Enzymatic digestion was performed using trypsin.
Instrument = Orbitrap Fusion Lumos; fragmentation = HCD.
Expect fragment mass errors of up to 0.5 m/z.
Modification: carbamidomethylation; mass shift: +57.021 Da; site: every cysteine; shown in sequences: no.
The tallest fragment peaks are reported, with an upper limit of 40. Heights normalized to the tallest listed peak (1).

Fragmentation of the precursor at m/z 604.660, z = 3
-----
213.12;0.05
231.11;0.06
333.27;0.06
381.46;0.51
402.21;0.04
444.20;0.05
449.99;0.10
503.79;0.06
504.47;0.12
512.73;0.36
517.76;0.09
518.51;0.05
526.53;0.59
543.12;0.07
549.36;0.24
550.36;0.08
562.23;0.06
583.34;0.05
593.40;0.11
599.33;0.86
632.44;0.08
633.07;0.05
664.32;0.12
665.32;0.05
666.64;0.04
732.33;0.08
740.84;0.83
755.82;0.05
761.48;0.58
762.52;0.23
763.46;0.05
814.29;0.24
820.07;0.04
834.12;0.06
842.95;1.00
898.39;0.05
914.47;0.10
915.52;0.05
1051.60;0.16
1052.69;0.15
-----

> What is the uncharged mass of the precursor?
It is 1810.958 Da, since (m/z − 1.00728) × 3 gives that value.

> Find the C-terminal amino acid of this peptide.
Arginine [R].

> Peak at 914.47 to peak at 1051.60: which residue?
Here the gap is 137.13, a match for histidine (H) with its residue mass of 137.06.

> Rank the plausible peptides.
{"KGFPNRTLHPDFVQR": 0.99}

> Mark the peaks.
{"y3+ +VQR": 402.21, "y4+ +F": 549.36, "y5+ +D": 664.32, "y6+ +P": 761.48, "y6++": 381.46, "y7+ +H": 898.39, "y7++": 449.99, "y12++": 740.84, "y13++ +F": 814.29, "b3+ +KGF": 333.27, "b8+": 914.47, "b9+ +H": 1051.60, "b9++": 526.53, "b11++ +PD": 632.44, "b9-NH3++ or b9-H2O++": 517.76, "y4+ isotope": 550.36, "y5+ isotope": 665.32, "y6+ isotope": 762.52, "b8+ isotope": 915.52}

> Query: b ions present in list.
b3, b8, b9 and b11.